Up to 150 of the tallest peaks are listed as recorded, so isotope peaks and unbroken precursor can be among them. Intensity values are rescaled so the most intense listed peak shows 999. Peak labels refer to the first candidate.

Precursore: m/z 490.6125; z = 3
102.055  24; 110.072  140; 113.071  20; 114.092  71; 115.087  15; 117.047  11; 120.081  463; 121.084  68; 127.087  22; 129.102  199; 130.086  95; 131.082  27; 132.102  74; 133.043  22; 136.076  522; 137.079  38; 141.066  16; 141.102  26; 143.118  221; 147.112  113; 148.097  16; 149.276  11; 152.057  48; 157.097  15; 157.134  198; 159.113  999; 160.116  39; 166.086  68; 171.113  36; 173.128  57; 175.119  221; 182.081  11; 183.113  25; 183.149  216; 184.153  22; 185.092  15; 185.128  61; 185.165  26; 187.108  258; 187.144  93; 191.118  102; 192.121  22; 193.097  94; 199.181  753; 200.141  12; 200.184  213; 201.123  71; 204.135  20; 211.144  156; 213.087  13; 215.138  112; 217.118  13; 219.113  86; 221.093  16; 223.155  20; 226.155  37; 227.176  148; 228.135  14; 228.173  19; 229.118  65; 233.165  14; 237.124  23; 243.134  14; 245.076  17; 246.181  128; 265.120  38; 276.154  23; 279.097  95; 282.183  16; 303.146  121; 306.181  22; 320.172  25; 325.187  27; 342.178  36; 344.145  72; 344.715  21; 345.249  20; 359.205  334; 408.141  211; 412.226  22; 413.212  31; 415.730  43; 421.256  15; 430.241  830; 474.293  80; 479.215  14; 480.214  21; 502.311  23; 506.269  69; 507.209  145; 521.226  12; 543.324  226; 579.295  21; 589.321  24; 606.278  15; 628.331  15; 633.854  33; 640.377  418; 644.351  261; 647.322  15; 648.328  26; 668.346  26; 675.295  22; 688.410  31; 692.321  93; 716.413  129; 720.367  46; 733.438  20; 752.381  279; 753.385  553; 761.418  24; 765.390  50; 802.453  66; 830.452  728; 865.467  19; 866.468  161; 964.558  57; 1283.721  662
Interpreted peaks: 136.076 [imm(Y)]; 137.079 [imm(Y) M+1]; 157.097 [int(PS-28)]; 157.134 [int(LA-28)]; 159.113 [a2]; 160.116 [a2 M+1]; 175.119 [y1]; 183.149 [int(PL-28)]; 184.153 [int(PL-28) M+1]; 185.092 [int(PS)]; 185.128 [int(LA)]; 187.108 [b2]; 200.141 [int(LN-28)]; 211.144 [int(PL)]; 228.135 [int(LN)]; 282.183 [int(PLA)]; 320.172 [int(YR)]; 325.187 [int(PLN)]; 342.178 [y3-17]; 359.205 [y3]; 412.226 [y4-18]; 413.212 [y4-17]; 415.730 [b7^2+]; 430.241 [y4]; 506.269 [b4]; 543.324 [y5]; 633.854 [y11-17^2+]; 640.377 [y6]; 688.410 [a6]; 716.413 [b6]; 802.453 [a7]; 830.452 [b7]; 964.558 [y9]; 1283.721 [y11]
First choice: SVYRPLNPLAPSR 0.99
Theoretical neutral mass: 1468.8150 Da; Share of listed intensity explained: 50%; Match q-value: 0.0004; Taxon: Mus musculus

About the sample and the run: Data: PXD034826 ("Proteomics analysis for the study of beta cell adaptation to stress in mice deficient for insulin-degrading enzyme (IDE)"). The sample was obtained from Mus musculus. The enzyme used for digestion was trypsin. Acquisition was done on timsTOF. These are deconvoluted peaks, so an ion of higher charge, the precursor included, can appear at its 1+ m/z.